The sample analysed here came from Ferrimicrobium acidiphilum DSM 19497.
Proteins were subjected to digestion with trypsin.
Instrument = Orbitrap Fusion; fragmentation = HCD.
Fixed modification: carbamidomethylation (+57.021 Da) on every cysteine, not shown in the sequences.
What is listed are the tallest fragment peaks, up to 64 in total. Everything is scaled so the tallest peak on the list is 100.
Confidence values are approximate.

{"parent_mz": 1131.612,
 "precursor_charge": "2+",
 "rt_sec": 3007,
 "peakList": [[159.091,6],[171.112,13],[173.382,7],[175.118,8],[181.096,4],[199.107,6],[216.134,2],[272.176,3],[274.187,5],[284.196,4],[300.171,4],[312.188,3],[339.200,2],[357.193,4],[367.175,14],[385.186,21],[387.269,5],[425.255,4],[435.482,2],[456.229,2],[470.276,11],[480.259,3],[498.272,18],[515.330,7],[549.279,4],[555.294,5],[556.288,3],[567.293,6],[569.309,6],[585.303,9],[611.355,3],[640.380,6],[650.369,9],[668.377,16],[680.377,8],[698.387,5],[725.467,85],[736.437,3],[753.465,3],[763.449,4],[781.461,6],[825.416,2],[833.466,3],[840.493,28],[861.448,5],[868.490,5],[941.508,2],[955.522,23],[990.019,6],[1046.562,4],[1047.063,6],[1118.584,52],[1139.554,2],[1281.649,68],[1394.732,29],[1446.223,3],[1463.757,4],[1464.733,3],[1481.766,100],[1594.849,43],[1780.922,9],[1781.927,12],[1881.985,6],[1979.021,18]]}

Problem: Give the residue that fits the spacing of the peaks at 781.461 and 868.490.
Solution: Spacing 87.029 -> serine (S), residue mass 87.032.

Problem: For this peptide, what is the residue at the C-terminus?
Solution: R (arginine).

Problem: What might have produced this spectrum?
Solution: AVLPTWISLYYDDPIQIVR
Estimated confidence: secure, 99%
Also possible: n/a

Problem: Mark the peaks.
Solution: 159.09 is immonium W; 171.11 is b2; 175.12 is y1; 181.10 is PT-H2O internal; 199.11 is PT internal; 272.18 is WI-CO internal; 274.19 is y2; 284.20 is b3; 300.17 is WI internal; 339.20 is PIQ internal; 367.18 is PTW-H2O internal; 385.19 is PTW internal; 387.27 is y3; 498.27 is LPTW internal; 515.33 is y4; 585.30 is PTWIS internal; 640.38 is a6; 650.37 is b6-H2O; 668.38 is b6; 698.39 is PTWISL internal; 725.47 is y6; 753.47 is a7; 763.45 is b7-H2O; 781.46 is b7; 840.49 is y7; 868.49 is b8; 955.52 is y8; 990.02 is y16++; 1046.56 is y17++; 1047.06 is y17++ isotope; 1118.58 is y9; 1281.65 is y10; 1394.73 is y11; 1463.76 is y12-H2O; 1464.73 is y12-NH3; 1481.77 is y12; 1594.85 is y13; 1780.92 is y14; 1781.93 is y14 isotope; 1881.99 is y15; 1979.02 is y16

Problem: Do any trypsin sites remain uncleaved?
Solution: None were missed.

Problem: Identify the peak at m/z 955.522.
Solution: Identity of m/z 955.522: y8 - the last 8 residues (DDPIQIVR), charge 1+.

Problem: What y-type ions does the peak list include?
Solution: y1, y2, y3, y4, y6, y7, y8, y9, y10, y11, y12, y13, y14, y15, y16 and y17.